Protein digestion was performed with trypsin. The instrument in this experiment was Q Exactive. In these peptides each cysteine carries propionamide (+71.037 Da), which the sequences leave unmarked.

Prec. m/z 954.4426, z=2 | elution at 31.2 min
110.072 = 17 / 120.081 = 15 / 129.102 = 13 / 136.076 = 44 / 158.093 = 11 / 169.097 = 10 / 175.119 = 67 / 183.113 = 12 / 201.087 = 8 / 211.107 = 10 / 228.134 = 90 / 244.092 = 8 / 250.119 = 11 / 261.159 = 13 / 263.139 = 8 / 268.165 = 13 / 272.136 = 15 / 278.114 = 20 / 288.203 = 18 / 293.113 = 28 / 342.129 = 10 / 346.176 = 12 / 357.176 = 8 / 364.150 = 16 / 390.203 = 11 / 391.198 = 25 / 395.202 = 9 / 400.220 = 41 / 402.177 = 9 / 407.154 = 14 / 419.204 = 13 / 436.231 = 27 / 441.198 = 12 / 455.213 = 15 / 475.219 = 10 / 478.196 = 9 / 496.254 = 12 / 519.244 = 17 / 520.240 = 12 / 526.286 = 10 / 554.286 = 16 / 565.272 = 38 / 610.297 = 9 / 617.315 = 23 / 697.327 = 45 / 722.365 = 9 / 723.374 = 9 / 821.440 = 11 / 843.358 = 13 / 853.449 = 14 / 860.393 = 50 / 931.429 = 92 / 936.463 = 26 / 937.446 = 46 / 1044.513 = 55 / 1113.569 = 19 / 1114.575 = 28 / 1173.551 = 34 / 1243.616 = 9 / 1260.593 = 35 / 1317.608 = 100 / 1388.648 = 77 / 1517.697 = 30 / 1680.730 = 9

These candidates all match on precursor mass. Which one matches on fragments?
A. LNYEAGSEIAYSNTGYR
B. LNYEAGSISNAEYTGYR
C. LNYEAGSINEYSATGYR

A. Matched b and y ion counts: 17 for A, 12 for B and 12 for C.

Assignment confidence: 0.99
Peak labels: 175.119 y1+ +R, 395.202 y3+ +GY, 496.254 y4+ +T, 610.297 y5+ +N, 697.327 y6+ +S, 860.393 y7+ +Y, 931.429 y8+ +A, 1044.513 y9+ +I, 1173.551 y10+ +E, 1260.593 y11+ +S, 1317.608 y12+ +G, 1388.648 y13+ +A, 1517.697 y14+ +E, 1680.730 y15+ +Y, 228.134 b2+ +LN, 391.198 b3+ +Y, 520.240 b4+ +E, 158.093 y1-NH3+, 843.358 y7-NH3+, 211.107 b2-NH3+, 201.087 internal EA, 250.119 internal NY-CO, 278.114 internal NY, 293.113 internal YE, 364.150 internal YEA, 407.154 internal NYE, 478.196 internal NYEA, 136.076 imm(Y)